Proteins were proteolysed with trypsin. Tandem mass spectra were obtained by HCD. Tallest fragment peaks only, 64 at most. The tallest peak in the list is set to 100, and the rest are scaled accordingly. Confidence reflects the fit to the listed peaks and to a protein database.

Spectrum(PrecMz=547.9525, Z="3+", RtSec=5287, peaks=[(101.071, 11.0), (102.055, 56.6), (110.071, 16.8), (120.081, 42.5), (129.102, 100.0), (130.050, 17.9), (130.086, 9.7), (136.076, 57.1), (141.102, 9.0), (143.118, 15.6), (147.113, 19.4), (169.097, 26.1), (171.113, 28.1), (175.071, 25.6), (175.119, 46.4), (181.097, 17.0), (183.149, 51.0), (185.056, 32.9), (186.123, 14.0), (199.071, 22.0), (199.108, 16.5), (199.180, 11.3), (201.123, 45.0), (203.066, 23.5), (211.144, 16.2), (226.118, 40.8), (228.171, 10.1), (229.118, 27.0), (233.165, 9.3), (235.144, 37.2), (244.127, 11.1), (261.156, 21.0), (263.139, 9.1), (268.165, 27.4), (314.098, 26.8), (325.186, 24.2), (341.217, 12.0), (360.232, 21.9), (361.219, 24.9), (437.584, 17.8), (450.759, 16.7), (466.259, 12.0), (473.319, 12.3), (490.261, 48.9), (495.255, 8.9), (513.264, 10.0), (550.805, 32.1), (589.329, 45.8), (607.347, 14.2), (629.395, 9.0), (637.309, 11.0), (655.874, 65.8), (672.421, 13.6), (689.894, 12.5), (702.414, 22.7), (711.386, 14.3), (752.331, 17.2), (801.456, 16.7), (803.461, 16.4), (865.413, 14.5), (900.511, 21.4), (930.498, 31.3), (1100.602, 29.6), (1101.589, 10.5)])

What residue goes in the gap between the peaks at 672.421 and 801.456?
The gap equals 129.035 and corresponds to glutamate (E), which has a residue mass of 129.043.

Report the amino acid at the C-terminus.
It is arginine (R).

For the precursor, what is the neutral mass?
1640.836 Da [(m/z − 1.00728) × 3].

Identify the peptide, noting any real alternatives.
  DSEPLGIEEAQIGKR (secure, 99%)

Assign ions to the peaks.
101.071,immonium Q
102.055,immonium E
175.071,a2
175.119,y1
185.056,b2-H2O
203.066,b2
268.165,PLG internal
314.098,b3-H2O
360.232,y3
437.584,y12+++
473.319,y4
550.805,y10++
607.347,y11++
655.874,y12++
672.421,y6
711.386,y13-H2O++
801.456,y7
930.498,y8
1100.602,y10